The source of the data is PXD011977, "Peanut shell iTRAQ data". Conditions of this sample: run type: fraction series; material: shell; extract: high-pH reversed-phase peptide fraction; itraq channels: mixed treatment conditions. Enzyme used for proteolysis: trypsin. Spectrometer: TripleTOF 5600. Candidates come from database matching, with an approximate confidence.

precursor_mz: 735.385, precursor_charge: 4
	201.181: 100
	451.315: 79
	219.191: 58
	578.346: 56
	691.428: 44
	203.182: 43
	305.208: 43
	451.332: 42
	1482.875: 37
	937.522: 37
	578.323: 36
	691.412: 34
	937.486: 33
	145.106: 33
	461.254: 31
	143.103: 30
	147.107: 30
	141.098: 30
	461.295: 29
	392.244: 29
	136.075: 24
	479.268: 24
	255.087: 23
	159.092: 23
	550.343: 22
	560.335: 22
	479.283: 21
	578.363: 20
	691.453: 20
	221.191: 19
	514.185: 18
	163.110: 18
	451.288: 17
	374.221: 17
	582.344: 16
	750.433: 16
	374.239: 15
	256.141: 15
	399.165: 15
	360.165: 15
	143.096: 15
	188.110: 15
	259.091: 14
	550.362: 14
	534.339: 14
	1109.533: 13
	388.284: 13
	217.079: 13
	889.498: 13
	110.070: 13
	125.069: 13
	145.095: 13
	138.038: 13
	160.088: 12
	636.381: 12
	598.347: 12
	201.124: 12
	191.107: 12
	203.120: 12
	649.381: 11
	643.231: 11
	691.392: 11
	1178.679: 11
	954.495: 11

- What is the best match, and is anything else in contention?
  (+304.21)-SSVLMDIK(+304.21)PWDDETDM(+15.99)K(+304.21) (0.99)

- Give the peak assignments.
  imm W 159.092, b1 392.244, PWD internal 399.165, a2 451.288, y1 451.315, b2 479.283, a3 550.343, b3-H2O 560.335, b3 578.346, y2 598.347, PWDDE internal 643.231, y3-CH4SO 649.381, b4 691.428, b6 937.486, b8 1482.875

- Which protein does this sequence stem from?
  OCEL domain-containing protein (Ahy_A09g046317, A0A445BPG3), residues 2079 to 2095 (other genes whose proteins hold it: 2).

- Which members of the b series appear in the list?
  b1, b2, b3, b4, b6 and b8.

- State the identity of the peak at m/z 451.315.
  Ion y1 is the peak at m/z 451.315: the last residue (K), charge 1+.